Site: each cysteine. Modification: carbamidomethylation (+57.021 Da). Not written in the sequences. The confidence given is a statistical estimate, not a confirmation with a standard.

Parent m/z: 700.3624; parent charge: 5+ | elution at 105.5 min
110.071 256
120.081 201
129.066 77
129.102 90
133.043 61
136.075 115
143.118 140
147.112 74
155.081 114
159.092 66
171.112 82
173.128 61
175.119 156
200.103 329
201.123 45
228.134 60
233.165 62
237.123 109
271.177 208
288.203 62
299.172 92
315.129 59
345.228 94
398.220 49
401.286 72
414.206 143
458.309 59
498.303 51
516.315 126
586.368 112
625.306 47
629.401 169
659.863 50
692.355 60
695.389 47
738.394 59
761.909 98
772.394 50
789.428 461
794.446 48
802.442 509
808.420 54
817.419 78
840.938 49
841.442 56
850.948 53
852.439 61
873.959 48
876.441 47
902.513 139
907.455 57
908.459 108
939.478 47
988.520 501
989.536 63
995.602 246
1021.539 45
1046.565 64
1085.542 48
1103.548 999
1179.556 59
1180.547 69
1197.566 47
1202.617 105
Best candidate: LFHTLTVQASTHPEALAGTGFEGHPQAVLQAIR (confidence 90%)
PTMs: none; Monoisotopic mass: 3496.8215 Da; Error: -13.1 ppm; Bonds covered: 9 of 32; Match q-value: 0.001; Species: Mus musculus; Observed mass: 3496.776 Da; Order not shown by the fragments: L1-H3, T4-A15, G18-T19, G20-F21, E22-H24, P25-A31
Fragment matches:
mz,ion
988.520,b(19)²⁺
110.071,imm. H
995.602,y(9)
271.177,y(2)-NH3
120.081,imm. F
175.119,y(1)
761.909,y(14)²⁺
299.172,int(VQA)
817.419,b(15)²⁺
288.203,y(2)
233.165,a(2)
841.442,y(16)²⁺ M+1
808.420,b(15)-H2O²⁺
498.303,y(9)²⁺
659.863,y(12)²⁺
840.938,y(16)²⁺
398.220,b(3)
794.446,b(7)-H2O
873.959,b(16)²⁺
695.389,b(6)-H2O

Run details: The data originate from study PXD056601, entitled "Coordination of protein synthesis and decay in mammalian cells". The sample under study is from Mus musculus. Protease used: trypsin. Acquired on Orbitrap Exploris 480 with HCD.